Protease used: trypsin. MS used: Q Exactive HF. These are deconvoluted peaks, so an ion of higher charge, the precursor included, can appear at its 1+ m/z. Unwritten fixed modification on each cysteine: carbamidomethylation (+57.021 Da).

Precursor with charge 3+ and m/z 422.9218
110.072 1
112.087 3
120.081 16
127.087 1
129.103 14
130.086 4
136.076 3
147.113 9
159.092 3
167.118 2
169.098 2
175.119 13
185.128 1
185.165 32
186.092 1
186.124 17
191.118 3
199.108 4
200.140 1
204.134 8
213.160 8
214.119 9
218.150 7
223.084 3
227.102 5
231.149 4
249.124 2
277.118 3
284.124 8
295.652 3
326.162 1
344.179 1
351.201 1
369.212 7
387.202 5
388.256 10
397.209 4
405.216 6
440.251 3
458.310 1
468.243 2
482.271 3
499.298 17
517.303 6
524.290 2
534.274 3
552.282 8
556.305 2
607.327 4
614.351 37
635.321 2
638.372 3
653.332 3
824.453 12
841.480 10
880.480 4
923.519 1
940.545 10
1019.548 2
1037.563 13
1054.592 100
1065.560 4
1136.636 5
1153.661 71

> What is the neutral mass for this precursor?
1265.744 Da, from (m/z − 1.00728) × 3.

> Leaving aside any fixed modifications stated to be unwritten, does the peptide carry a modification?
No, none to report.

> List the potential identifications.
IVNVWRPLNR
ID confidence: fairly confident

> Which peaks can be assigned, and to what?
112.087 = immonium R-NH3; 159.092 = immonium W; 175.119 = y1; 185.165 = a2; 186.124 = internal-VN-CO; 213.160 = b2; 214.119 = internal-VN; 482.271 = y4-NH3; 499.298 = y4; 638.372 = y5-NH3; 824.453 = y6-NH3; 841.480 = y6; 923.519 = y7-NH3; 940.545 = y7; 1037.563 = y8-NH3; 1054.592 = y8; 1136.636 = y9-NH3; 1153.661 = y9

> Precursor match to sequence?
The error is +6.2 ppm, given a calculated m/z of 422.9192.

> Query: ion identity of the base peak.
The annotation at m/z 1054.592 is y8, which stands for the last 8 residues (NVWRPLNR), charge 1+.

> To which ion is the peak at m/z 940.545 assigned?
Ion y7 is the peak at m/z 940.545: the last 7 residues (VWRPLNR), charge 1+.

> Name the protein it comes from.
7alpha-cephem-methoxylase P8 chain (BJF96_g292, A0A2J8F8M8), residues 161 to 170.